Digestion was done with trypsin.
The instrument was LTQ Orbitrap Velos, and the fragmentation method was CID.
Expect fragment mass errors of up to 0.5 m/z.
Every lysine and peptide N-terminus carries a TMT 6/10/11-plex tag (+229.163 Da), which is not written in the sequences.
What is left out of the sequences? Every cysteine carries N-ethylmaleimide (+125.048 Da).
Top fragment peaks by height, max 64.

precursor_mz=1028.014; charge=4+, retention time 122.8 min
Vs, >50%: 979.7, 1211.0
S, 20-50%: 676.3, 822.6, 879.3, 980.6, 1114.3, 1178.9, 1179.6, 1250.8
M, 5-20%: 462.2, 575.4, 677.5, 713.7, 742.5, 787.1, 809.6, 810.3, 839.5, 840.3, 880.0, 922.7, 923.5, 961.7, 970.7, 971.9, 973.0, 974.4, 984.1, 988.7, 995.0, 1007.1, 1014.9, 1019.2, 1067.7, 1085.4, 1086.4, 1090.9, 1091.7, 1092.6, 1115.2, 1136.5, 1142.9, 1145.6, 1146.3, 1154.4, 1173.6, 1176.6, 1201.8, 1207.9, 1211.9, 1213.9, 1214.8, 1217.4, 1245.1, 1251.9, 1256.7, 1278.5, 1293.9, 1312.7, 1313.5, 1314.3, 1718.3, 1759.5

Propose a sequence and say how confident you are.
AMASINERPIIFALSNPTAQAECTAEDAYTLTEGR (secure, 99%)

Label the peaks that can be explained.
* 462.2 = y4
* 575.4 = y5
* 676.3 = y6
* 677.5 = y6 iso1
* 713.7 = b11(2+)
* 787.1 = b12(2+)
* 822.6 = b13(2+)
* 839.5 = y7
* 840.3 = y7 iso1
* 879.3 = b14(2+)
* 922.7 = b15(2+)
* 979.7 = b16(2+)
* 1019.2 = b17-18(2+) or y18-18(2+)
* 1067.7 = y19-18(2+)
* 1114.3 = b19(2+)
* 1154.4 = y10
* 1213.9 = b21(2+)
* 1278.5 = b22(2+)
* 1312.7 = b10

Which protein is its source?
NAD-dependent malic enzyme, mitochondrial (Me2, Q99KE1), residues 406 to 440.

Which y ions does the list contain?
y4, y5, y6, y7 and y10.